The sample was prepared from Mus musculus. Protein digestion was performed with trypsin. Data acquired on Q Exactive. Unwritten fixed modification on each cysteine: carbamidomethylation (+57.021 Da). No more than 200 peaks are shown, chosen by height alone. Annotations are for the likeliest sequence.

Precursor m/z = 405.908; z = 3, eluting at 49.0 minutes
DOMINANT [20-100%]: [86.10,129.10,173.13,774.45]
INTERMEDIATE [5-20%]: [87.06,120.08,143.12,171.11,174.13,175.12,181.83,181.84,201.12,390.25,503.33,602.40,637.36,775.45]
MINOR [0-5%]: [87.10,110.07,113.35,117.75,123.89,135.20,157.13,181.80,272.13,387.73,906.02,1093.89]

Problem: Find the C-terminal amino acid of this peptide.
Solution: R (arginine).

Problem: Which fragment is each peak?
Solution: y1 at 175.12 | y3 at 390.25 | y4 at 503.33 | y5 at 602.40 | y7 at 774.45 | y7++ at 387.73 | b2 at 201.12 | a2 at 173.13 | int GI-CO at 143.12 | int GI at 171.11 | imm. L/I at 86.10 | imm. L/I isotope at 87.10 | a2 isotope at 174.13 | y7 isotope at 775.45

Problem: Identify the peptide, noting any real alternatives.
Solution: SLAGIGDVLSKR (99%)